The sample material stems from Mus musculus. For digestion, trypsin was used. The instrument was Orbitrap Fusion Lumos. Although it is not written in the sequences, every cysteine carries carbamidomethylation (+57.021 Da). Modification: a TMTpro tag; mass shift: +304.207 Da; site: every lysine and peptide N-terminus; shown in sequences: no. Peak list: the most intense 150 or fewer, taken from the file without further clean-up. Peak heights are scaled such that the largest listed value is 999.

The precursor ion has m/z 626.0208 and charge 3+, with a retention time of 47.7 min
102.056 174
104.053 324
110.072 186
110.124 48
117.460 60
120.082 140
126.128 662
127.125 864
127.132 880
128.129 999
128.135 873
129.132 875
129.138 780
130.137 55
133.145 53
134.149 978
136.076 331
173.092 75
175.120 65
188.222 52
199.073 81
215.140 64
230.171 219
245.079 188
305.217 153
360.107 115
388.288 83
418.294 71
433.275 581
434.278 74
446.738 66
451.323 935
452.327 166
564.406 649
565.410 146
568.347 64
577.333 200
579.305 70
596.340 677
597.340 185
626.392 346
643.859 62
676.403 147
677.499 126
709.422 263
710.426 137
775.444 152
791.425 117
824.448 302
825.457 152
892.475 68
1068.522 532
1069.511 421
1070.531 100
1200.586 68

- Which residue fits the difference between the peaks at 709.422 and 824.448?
  Observed 115.026, residue mass 115.027, matched to aspartate (D).

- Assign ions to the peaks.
  102.06 → imm(E)
104.05 → imm(M)
126.13 → tag reporter
127.13 → tag reporter
127.13 → tag reporter
128.13 → tag reporter
128.14 → tag reporter
129.13 → tag reporter
129.14 → tag reporter
130.14 → tag reporter
133.15 → tag reporter
134.15 → tag reporter
136.08 → imm(Y)
245.08 → int DE
305.22 → whole tag
360.11 → int DED
433.28 → b1
434.28 → b1 isotope
451.32 → y1
452.33 → y1 isotope
564.41 → y2
565.41 → y2 isotope
568.35 → a2
579.31 → b2-NH3
596.34 → b2
597.34 → b2 isotope
677.50 → y3
709.42 → b3
710.43 → b3 isotope
824.45 → b4
825.46 → b4 isotope
1068.52 → b6

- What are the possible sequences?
  QYLDEDMLLK (99%)

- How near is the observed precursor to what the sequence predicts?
  Error in ppm: +5.2 (calculated m/z 626.0176).

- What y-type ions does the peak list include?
  y1, y2 and y3.